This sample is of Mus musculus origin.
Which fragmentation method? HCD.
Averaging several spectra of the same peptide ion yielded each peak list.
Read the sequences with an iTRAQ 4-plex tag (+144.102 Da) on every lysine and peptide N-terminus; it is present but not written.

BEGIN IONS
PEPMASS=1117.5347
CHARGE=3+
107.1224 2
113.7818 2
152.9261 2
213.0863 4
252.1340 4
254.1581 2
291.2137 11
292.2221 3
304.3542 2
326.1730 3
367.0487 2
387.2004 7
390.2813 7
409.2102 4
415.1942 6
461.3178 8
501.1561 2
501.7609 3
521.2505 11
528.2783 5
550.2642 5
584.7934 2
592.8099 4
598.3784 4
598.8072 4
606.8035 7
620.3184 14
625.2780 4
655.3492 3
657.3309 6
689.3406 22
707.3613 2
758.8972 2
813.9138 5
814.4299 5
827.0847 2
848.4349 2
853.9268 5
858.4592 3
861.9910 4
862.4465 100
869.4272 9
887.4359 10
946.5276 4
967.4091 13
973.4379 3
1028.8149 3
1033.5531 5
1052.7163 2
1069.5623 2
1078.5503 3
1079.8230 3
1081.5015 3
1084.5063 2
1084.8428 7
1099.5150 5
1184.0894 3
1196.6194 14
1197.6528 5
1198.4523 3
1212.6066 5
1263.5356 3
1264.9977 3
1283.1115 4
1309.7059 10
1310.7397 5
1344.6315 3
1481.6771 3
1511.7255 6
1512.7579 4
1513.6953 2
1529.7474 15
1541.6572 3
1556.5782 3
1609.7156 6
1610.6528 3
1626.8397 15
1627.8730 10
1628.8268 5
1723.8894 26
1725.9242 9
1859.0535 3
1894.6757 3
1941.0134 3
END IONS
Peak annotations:
* 291.2137 = y1 +K
* 390.2813 = y2 +V
* 461.3178 = y3 +A
* 598.3784 = y4 +H
* 946.5276 = y7 +SNF
* 1033.5531 = y8 +S
* 1196.6194 = y9 +Y
* 598.8072 = y9^2+
* 1309.7059 = y10 +I
* 655.3492 = y10^2+
* 1626.8397 = y13 +PGY
* 813.9138 = y13^2+
* 1723.8894 = y14 +P
* 862.4465 = y14^2+
* 521.2505 = b4
* 620.3184 = b5 +V
* 1512.7579 = y12-NH3
* 853.9268 = y14-NH3^2+
* 689.3406 = b6-H3PO4
* 887.4359 = b8-H3PO4
* 967.4091 = b8-H2O
* 1099.5150 = b10-H3PO4
* 1212.6066 = b11-H3PO4
* 1609.7156 = b14-H2O
* 1481.6771 = b27-H3PO4^2+
* 213.0863 = internal PD
* 252.1340 = internal PPG
* 326.1730 = internal PDI
* 415.1942 = internal PPGY
* 528.2783 = internal PPGYI
* 292.2221 = y1 13C
Peptide candidates:
1. MSSAVS(ph)PTPDITSEPPGYIYSSNFHAVK	70%
2. MSSAVSPT(ph)PDITSEPPGYIYSSNFHAVK	25%
The site of the modification is ambiguous.